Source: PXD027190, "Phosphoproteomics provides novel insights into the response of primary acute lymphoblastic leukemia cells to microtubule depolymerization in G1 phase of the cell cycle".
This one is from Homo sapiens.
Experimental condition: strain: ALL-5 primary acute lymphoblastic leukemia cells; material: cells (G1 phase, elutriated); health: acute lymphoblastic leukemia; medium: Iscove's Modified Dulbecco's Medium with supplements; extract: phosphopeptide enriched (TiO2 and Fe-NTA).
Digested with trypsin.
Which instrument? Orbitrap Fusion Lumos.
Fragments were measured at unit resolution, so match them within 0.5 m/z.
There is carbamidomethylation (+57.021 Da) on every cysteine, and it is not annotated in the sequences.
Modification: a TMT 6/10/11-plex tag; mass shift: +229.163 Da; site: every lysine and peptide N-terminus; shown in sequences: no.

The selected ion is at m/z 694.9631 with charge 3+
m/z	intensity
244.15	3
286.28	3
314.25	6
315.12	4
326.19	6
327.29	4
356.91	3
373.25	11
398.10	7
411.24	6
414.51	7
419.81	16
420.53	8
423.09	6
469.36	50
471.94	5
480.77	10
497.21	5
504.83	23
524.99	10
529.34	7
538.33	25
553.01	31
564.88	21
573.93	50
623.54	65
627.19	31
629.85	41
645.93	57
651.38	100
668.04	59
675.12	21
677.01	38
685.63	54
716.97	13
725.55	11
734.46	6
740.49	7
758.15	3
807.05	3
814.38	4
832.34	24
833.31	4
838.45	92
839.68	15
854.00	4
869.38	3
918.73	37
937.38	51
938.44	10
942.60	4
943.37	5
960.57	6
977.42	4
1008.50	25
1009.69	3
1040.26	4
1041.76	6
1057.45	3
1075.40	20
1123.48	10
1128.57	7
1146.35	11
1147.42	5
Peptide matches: {"NDS(+79.97)VIVADQT(+79.97)PT(+79.97)PTR": "probable, 90%"}
Modified residues: phosphorylation on S3, phosphorylation on T10 and phosphorylation on T12; Chemical formula: C75[13C]4H135N21[15N]O37P3; Precursor mass error: -0.1 ppm; Backbone bonds with an ion: 7 of 14; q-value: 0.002; Order not fixed by the main ion series: N1-I5, P11-T12, P13-R15
Fragment annotation: 373.25 y3, 651.38 y5, 326.19 y5²⁺, 832.34 y6, 480.77 y7²⁺, 1075.40 y8, 538.33 y8²⁺, 1146.35 y9, 573.93 y9²⁺, 623.54 y10²⁺, 838.45 b5, 419.81 b5²⁺, 937.38 b6, 469.36 b6²⁺, 1008.50 b7, 504.83 b7²⁺, 1123.48 b8, 716.97 b10²⁺, 734.46 y6-H3PO4, 814.38 y6-H2O, 943.37 y7-NH3, 977.42 y8-H3PO4, 524.99 y9-H3PO4²⁺, 564.88 y9-H2O²⁺, 740.49 b5-H3PO4, 668.04 b10-H3PO4²⁺, 807.05 b12-H3PO4²⁺, 833.31 y6 isotope, 938.44 b6 isotope, 1009.69 b7 isotope, 1147.42 y9 isotope